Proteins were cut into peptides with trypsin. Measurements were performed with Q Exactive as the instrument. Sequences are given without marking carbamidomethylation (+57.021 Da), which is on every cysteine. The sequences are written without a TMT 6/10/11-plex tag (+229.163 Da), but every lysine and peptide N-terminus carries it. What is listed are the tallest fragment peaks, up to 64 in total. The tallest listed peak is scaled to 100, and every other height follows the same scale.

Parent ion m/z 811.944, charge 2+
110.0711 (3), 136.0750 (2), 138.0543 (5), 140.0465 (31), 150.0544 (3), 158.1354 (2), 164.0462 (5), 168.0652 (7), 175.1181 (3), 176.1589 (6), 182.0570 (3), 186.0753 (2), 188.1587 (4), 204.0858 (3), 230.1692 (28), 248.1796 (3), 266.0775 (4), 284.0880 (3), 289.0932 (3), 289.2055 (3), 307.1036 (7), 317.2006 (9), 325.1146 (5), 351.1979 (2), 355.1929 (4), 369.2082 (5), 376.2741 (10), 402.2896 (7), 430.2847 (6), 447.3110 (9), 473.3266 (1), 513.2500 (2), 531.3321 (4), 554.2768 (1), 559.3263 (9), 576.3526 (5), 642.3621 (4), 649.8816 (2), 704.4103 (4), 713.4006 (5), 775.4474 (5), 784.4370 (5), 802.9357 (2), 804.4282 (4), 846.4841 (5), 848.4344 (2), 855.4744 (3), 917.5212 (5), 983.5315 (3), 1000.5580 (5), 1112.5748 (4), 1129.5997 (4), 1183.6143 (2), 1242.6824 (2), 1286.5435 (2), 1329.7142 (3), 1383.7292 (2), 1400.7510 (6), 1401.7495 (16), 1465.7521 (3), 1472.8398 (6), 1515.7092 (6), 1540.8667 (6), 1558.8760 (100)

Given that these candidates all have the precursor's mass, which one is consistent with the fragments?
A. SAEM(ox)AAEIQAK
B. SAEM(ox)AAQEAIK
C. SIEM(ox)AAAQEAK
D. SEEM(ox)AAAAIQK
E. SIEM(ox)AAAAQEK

C, SIEM(ox)AAAQEAK.

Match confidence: 99%
Marked peaks: 230.1692 [tag ion] | 289.2055 [a1] | 317.2006 [b1] | 376.2741 [y1] | 402.2896 [a2] | 430.2847 [b2] | 447.3110 [y2] | 531.3321 [a3] | 559.3263 [b3] | 576.3526 [y3] | 642.3621 [b4-CH4SO] | 704.4103 [y4] | 713.4006 [b5-CH4SO] | 775.4474 [y5] | 784.4370 [b6-CH4SO] | 802.9357 [precursor-H2O++] | 846.4841 [y6] | 848.4344 [b6] | 855.4744 [b7-CH4SO] | 917.5212 [y7] | 983.5315 [b8-CH4SO] | 1000.5580 [y8-CH4SO] | 1112.5748 [b9-CH4SO] | 1129.5997 [y9-CH4SO] | 1183.6143 [b10-CH4SO] | 1242.6824 [y10-CH4SO]